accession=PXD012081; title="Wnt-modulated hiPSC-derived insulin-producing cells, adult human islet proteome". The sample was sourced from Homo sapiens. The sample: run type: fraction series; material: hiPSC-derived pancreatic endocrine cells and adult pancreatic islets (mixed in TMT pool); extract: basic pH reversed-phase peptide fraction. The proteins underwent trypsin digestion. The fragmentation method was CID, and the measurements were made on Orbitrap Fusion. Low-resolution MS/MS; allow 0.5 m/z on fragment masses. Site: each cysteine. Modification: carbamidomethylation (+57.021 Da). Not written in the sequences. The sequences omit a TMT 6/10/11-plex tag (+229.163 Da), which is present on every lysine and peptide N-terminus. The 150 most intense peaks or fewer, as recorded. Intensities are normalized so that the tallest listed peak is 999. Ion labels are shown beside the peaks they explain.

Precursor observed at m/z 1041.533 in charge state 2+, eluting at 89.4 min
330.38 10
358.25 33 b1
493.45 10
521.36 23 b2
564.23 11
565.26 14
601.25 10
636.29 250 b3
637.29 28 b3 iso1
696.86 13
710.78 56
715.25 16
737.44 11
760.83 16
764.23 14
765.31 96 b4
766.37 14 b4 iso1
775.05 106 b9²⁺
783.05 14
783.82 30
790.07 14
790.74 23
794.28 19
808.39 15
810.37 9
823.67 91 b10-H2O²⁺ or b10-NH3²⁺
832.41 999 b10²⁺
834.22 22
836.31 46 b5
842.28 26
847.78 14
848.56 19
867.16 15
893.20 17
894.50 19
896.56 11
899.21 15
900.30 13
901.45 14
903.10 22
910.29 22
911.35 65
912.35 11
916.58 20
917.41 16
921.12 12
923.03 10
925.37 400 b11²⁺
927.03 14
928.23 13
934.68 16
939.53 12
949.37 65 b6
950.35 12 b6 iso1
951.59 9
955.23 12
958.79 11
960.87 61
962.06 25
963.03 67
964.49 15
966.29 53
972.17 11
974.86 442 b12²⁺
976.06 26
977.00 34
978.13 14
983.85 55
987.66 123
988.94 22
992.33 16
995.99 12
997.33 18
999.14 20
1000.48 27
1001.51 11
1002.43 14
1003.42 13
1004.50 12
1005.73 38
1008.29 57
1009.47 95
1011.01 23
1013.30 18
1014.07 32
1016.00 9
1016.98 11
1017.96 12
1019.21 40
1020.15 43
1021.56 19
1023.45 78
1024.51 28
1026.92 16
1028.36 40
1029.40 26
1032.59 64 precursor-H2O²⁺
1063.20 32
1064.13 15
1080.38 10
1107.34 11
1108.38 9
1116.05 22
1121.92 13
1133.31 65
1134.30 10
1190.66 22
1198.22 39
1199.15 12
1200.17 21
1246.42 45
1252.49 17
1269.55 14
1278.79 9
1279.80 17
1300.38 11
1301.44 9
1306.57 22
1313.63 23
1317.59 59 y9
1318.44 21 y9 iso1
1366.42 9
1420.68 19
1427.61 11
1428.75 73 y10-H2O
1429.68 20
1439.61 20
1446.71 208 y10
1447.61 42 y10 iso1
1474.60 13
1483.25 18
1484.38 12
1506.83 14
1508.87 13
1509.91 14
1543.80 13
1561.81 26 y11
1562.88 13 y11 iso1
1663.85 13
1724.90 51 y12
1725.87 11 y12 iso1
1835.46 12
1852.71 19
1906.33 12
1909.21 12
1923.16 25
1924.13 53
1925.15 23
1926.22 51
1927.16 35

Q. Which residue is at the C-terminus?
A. Aspartate [D].

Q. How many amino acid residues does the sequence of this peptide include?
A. 13 residues in total.

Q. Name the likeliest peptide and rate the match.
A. QYDEALNKQDWVD
Confidence: confident, 99%